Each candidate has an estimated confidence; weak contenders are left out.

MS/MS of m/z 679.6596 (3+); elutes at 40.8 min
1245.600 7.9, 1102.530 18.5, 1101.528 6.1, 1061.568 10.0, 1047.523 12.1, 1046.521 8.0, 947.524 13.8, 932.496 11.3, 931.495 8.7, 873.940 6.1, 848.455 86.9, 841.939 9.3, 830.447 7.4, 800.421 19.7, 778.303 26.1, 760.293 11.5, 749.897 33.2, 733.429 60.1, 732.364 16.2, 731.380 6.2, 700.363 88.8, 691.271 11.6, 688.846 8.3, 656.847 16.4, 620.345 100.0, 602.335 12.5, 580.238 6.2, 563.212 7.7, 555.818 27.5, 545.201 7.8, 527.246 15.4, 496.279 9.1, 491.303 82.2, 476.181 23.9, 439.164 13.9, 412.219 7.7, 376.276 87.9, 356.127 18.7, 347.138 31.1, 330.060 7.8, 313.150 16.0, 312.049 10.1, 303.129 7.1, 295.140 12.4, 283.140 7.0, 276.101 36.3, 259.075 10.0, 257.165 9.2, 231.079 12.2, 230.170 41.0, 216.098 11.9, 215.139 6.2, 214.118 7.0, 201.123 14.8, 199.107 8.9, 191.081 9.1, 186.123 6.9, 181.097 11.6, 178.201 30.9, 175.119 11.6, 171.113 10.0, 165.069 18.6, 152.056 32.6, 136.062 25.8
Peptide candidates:
- M[+15.9949]QAESQSPTNVDLEDK[+229.1629] (high, 99%)
Mods: oxidation on M1 and a TMT 6/10/11-plex tag on K16
Mass error: -0.1 ppm
Share of listed intensity explained: 59%
Backbone bonds with an ion: 13 of 15
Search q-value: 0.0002
Annotation:
m/z 376.276: y1
m/z 491.303: y2
m/z 620.345: y3
m/z 733.429: y4
m/z 848.455: y5
m/z 947.524: y6
m/z 1061.568: y7
m/z 276.101: b2
m/z 347.138: b3
m/z 476.181: b4
m/z 563.212: b5
m/z 691.271: b6
m/z 778.303: b7
m/z 602.335: y3-H2O
m/z 830.447: y5-H2O
m/z 259.075: b2-NH3
m/z 283.140: b3-CH4SO
m/z 545.201: b5-H2O
m/z 760.293: b7-H2O
m/z 171.113: int. PT-CO
m/z 181.097: int. PT-H2O
m/z 186.123: int. NV-CO
m/z 199.107: int. PT
m/z 214.118: int. NV
m/z 216.098: int. SQ
m/z 295.140: int. QSP-H2O
m/z 303.129: int. SQS
m/z 313.150: int. QSP
m/z 412.219: int. PTNV
m/z 527.246: int. PTNVD
m/z 230.170: intact tag

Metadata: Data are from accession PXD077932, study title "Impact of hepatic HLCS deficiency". Species sampled: Mus musculus. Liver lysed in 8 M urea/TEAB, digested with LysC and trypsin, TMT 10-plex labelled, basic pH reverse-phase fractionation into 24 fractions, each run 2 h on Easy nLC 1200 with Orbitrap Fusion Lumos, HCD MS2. The sample: run type: fraction series; material: liver; genotype: Hlcs floxed; time: 24 h fasted; tmt mix: eGFP-injected control and iCre-injected Hlcs liver knockout; fraction: 18. Digestion was done with trypsin. Instrument used: Orbitrap Fusion Lumos. Fragmentation used: HCD.